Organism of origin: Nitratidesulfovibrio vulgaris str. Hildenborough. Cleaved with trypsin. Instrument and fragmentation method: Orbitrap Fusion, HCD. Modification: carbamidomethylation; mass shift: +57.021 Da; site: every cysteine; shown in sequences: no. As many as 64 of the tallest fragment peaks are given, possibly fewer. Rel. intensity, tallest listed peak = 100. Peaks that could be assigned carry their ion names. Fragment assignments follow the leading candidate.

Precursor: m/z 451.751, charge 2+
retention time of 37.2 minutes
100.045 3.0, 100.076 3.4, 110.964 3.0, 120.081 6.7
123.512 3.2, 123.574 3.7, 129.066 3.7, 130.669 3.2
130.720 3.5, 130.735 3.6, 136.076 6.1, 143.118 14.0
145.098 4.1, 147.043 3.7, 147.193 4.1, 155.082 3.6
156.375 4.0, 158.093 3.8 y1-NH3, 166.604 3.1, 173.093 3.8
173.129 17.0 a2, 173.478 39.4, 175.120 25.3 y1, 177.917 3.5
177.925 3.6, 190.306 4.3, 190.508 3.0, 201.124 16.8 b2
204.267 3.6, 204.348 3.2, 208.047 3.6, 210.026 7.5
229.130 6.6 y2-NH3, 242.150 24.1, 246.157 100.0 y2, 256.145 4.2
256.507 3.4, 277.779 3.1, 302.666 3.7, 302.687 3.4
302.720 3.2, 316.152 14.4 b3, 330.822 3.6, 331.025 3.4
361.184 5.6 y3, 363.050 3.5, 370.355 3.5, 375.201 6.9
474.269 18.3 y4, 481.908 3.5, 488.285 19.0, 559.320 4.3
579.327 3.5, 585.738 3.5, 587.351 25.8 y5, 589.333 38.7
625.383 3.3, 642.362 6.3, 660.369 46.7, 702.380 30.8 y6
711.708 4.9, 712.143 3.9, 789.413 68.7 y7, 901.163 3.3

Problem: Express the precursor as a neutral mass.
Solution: Applying (m/z − 1.00728) × 2 yields 901.487 Da.

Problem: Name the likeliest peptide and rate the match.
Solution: ISDILDAR 99%

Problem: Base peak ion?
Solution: The peak at m/z 246.157 is y2: the last 2 residues (AR), charge 1+.

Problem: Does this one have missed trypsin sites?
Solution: There are none.

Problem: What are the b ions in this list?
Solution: b2 and b3.

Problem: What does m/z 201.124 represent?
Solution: It is b2 at m/z 201.124: the first 2 residues (IS), charge 1+.